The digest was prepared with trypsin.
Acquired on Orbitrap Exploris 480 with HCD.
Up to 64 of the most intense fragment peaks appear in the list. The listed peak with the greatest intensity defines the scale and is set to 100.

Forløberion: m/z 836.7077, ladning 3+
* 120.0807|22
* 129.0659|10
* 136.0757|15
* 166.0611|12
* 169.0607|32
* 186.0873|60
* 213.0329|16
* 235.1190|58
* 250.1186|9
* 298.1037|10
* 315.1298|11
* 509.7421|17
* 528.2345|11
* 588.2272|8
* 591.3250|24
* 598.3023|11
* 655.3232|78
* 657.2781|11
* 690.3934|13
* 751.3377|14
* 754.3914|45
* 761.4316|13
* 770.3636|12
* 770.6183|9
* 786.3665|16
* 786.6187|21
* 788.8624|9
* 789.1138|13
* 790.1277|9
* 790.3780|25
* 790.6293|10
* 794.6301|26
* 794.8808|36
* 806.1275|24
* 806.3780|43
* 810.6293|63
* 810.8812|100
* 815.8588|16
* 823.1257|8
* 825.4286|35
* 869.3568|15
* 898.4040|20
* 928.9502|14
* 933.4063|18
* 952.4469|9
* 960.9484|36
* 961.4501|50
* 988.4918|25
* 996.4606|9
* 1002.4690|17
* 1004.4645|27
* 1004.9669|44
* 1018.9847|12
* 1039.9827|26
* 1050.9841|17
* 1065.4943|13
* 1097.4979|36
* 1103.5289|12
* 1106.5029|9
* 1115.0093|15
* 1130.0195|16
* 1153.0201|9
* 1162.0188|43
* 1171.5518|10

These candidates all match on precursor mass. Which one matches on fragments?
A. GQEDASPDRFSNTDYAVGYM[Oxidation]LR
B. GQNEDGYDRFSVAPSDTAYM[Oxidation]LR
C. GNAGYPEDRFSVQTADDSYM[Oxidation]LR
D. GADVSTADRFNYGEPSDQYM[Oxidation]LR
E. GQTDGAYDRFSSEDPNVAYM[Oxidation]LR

The answer is A, GQEDASPDRFSNTDYAVGYM[Oxidation]LR. b and y ions matched: 14 for A, 3 for B, 1 for C, 3 for D and 3 for E.

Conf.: 99%
Annotation: y5 at 655.3232, b2 at 186.0873, y16++ iso1 at 961.4501, y6 at 754.3914, y17++ iso1 at 1004.9669, y20++ at 1162.0188, y16++ at 960.9484, y19++ at 1097.4979, y7 at 825.4286, b2-NH3 at 169.0607, y17++ at 1004.4645, y18++ at 1039.9827, y8 at 988.4918, y5-CH4SO at 591.3250, imm(F) at 120.0807, y20-CH4SO++ at 1130.0195, b16-NH3++ at 869.3568, imm(Y) at 136.0757, y16-CH4SO++ at 928.9502, y7-CH4SO at 761.4316, y19-CH4SO++ at 1065.4943, y6-CH4SO at 690.3934, y9 at 1103.5289, b3 at 315.1298, y4 at 598.3023, b3-NH3 at 298.1037, y20-H2O++ at 1153.0201, b6 at 588.2272